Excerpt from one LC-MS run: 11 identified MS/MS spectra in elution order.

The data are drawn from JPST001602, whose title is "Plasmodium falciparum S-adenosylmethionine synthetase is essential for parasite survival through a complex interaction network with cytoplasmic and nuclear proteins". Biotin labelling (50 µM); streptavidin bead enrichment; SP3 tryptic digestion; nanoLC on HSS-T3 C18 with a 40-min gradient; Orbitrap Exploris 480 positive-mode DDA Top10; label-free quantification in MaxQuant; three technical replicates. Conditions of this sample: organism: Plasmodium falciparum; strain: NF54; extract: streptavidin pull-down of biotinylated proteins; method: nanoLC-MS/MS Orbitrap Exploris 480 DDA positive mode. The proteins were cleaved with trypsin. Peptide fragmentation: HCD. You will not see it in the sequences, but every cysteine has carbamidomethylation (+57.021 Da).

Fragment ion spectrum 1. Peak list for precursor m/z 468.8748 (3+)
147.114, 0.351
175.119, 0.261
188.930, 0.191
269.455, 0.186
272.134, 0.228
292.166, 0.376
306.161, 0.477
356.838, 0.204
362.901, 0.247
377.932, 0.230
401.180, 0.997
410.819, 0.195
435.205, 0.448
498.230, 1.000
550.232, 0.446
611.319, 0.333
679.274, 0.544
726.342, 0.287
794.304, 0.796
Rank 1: DREPIDEDEMR (confidence 99%)
Mods: none
Neutral mass: 1403.603 Da
Marked peaks: 175.119 -> y1 +R, 306.161 -> y2 +M, 435.205 -> y3 +E, 550.232 -> y4 +D, 679.274 -> y5 +E, 794.304 -> y6 +D, 272.134 -> b2 +DR, 401.180 -> b3 +E, 498.230 -> b4 +P, 611.319 -> b5 +I, 726.342 -> b6 +D

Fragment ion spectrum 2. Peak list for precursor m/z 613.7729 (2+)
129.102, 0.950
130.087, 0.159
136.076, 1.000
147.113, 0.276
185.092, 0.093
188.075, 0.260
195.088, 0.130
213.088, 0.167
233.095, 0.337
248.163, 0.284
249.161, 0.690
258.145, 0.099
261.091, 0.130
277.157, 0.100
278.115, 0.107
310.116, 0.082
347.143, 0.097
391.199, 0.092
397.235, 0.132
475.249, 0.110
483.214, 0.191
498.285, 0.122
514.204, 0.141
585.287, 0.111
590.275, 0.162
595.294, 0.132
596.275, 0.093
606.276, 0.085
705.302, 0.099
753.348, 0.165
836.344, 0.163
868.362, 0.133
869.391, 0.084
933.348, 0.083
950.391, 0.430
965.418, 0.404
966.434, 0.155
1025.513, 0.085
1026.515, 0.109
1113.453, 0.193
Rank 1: IYNMDDDNVK (confidence 99%)
Mods: none
Neutral mass: 1225.531 Da
Marked peaks: 147.113 -> y1 +K, 475.249 -> y4 +DNV, 590.275 -> y5 +D, 705.302 -> y6 +D, 836.344 -> y7 +M, 950.391 -> y8 +N, 1113.453 -> y9 +Y, 277.157 -> b2 +IY, 391.199 -> b3 +N, 129.102 -> y1-18, 130.087 -> y1-17, 933.348 -> y8-17, 249.161 -> a2, 278.115 -> int YN, 136.076 -> imm(Y)

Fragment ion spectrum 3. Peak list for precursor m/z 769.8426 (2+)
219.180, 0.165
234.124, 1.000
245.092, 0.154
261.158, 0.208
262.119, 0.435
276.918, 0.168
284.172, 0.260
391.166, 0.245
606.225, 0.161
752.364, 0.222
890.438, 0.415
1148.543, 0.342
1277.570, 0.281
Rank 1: NFEEETNYDIHK (confidence 90%)
Mods: none
Neutral mass: 1537.671 Da
Marked peaks: 284.172 -> y2 +HK, 890.438 -> y7, 1277.570 -> y10 +EEE, 262.119 -> b2 +NF, 391.166 -> b3 +E, 245.092 -> b2-17, 234.124 -> a2

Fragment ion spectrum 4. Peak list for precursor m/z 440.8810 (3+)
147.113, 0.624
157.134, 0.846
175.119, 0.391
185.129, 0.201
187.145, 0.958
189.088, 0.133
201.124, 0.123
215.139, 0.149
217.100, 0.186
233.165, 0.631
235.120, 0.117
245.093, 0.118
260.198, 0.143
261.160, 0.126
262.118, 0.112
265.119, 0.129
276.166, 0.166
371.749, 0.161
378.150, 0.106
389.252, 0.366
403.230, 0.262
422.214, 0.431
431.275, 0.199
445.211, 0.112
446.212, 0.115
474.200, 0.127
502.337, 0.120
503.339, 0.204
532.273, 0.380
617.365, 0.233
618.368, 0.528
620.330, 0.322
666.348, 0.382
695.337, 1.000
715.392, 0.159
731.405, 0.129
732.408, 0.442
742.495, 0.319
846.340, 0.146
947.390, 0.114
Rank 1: FILTSDDHMNK (confidence 90%)
Mods: none
Neutral mass: 1319.621 Da
Marked peaks: 147.113 -> y1 +K, 846.340 -> y7, 947.390 -> y8 +T, 474.200 -> y8^2+, 261.160 -> b2 +FI, 233.165 -> a2

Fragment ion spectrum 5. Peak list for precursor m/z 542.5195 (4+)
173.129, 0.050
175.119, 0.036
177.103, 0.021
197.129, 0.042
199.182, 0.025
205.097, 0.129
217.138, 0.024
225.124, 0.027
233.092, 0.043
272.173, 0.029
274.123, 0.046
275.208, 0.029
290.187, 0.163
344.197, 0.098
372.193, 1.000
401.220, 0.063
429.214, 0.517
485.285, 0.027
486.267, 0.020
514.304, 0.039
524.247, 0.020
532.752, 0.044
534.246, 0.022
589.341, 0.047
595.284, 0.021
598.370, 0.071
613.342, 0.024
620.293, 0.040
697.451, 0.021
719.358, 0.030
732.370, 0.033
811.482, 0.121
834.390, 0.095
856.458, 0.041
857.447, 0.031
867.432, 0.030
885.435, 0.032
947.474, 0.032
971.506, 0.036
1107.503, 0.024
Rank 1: EQIHLEEGGGGLIDVDDDKK (confidence 90%)
Mods: none
Neutral mass: 2166.049 Da
Marked peaks: 275.208 -> y2 +KK, 620.293 -> y5 +DDD, 719.358 -> y6 +V, 834.390 -> y7 +D, 947.474 -> y8 +I, 1107.503 -> b11, 732.370 -> b6-18

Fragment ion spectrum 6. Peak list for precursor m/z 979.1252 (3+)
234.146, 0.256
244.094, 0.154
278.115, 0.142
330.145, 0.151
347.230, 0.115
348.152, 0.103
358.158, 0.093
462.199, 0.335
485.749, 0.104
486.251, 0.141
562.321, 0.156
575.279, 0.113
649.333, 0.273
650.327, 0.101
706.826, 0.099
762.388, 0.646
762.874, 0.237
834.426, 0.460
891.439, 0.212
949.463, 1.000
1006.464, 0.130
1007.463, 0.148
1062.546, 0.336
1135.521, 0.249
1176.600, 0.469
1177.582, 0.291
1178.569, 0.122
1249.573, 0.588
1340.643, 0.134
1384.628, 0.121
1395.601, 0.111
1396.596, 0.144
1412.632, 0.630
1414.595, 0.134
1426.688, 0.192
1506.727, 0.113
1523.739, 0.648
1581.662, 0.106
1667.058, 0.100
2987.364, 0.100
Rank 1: KEDLYIEDENYPSYNIDANSNTLSK (confidence 99%)
Mods: none
Neutral mass: 2934.354 Da
Marked peaks: 234.146 -> y2 +SK, 347.230 -> y3 +L, 562.321 -> y5 +NT, 834.426 -> y8 +ANS, 949.463 -> y9 +D, 1062.546 -> y10 +I, 1176.600 -> y11 +N, 1426.688 -> y13 +SY, 1523.739 -> y14 +P, 486.251 -> b4, 762.388 -> b6 +YI, 891.439 -> b7 +E, 1006.464 -> b8 +D, 1135.521 -> b9 +E, 1249.573 -> b10 +N, 1412.632 -> b11 +Y, 706.826 -> b11^2+, 1506.727 -> y14-17, 1395.601 -> b11-17, 1384.628 -> a11, 244.094 -> int EN, 278.115 -> int NY, 462.199 -> int NYPS, 1007.463 -> b8 iso1, 1396.596 -> b11-17 iso1

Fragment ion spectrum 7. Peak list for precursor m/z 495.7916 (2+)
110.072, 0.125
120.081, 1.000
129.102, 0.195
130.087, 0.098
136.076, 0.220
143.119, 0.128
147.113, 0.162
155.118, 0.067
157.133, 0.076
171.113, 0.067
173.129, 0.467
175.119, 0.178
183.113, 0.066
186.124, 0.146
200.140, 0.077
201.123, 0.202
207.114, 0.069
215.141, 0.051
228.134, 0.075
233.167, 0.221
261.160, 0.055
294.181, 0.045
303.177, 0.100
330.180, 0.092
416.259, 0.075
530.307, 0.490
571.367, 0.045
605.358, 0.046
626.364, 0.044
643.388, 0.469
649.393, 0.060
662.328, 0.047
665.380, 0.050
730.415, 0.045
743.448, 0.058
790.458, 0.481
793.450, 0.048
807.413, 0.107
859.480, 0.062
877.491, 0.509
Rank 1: LSFLNIQR (confidence 99%)
Mods: none
Neutral mass: 989.569 Da
Marked peaks: 175.119 -> y1 +R, 303.177 -> y2 +Q, 416.259 -> y3 +I, 530.307 -> y4 +N, 643.388 -> y5 +L, 790.458 -> y6 +F, 877.491 -> y7 +S, 201.123 -> b2 +LS, 626.364 -> y5-17, 859.480 -> y7-18, 183.113 -> b2-18, 330.180 -> b3-18, 173.129 -> a2, 200.140 -> int LN-28, 228.134 -> int LN, 233.167 -> int FL-28, 261.160 -> int FL, 120.081 -> imm(F)

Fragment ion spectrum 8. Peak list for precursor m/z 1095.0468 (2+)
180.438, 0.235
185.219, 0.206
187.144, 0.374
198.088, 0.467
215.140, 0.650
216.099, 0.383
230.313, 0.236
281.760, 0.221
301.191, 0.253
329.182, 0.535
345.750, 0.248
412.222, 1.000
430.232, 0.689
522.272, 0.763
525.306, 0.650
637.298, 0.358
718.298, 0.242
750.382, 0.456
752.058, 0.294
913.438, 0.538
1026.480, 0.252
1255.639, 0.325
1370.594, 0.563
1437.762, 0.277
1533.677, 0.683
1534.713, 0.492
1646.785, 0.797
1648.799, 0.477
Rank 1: TLNTILYDNDIYLDNFNK (confidence 99%)
Mods: none
Neutral mass: 2188.079 Da
Marked peaks: 522.272 -> y4, 637.298 -> y5 +D, 750.382 -> y6 +L, 913.438 -> y7 +Y, 1533.677 -> y12, 1646.785 -> y13 +L, 215.140 -> b2 +TL, 329.182 -> b3 +N, 430.232 -> b4 +T, 412.222 -> b4-18, 525.306 -> b5-18, 187.144 -> a2, 301.191 -> a3, 198.088 -> int NT-18, 216.099 -> int NT

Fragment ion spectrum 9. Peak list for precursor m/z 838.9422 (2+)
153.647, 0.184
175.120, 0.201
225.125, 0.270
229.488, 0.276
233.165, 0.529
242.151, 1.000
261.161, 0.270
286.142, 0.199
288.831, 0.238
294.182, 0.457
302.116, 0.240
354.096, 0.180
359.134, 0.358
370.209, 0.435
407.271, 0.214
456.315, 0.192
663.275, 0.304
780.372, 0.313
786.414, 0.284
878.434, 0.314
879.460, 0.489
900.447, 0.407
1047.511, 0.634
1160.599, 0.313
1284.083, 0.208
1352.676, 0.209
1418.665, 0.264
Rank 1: LQQFLFNESYIFK (confidence 99%)
Mods: none
Neutral mass: 1675.870 Da
Marked peaks: 294.182 -> y2 +FK, 900.447 -> y7, 1047.511 -> y8 +F, 1160.599 -> y9 +L, 242.151 -> b2 +LQ, 370.209 -> b3 +Q, 225.125 -> b2-17, 233.165 -> int FL-28, 261.161 -> int FL

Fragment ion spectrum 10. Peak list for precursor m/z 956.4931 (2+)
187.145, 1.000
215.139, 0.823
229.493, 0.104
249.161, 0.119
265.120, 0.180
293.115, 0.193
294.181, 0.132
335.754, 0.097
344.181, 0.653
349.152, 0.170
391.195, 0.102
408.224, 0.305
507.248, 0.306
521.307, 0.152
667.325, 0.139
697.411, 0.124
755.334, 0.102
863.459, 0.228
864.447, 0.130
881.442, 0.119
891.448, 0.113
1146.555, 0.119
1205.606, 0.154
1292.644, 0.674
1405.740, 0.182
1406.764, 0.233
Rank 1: TLEYISDNLNDLINFK (confidence 99%)
Mods: none
Neutral mass: 1910.972 Da
Marked peaks: 294.181 -> y2 +FK, 408.224 -> y3 +N, 521.307 -> y4 +I, 863.459 -> y7 +NDL, 1205.606 -> y10 +DNL, 1292.644 -> y11 +S, 1405.740 -> y12 +I, 215.139 -> b2 +TL, 344.181 -> b3 +E, 507.248 -> b4 +Y, 391.195 -> y3-17, 187.145 -> a2, 265.120 -> int EY-28, 293.115 -> int EY

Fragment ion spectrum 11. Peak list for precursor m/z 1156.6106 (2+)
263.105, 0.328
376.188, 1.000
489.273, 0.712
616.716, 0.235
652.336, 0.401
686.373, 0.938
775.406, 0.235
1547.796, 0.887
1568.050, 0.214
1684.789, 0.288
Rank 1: DFLLYIPTFTNSTIPEIAEK (confidence 90%)
Mods: none
Neutral mass: 2311.207 Da
Marked peaks: 686.373 -> y6, 1547.796 -> y14, 263.105 -> b2 +DF, 376.188 -> b3 +L, 489.273 -> b4 +L, 652.336 -> b5 +Y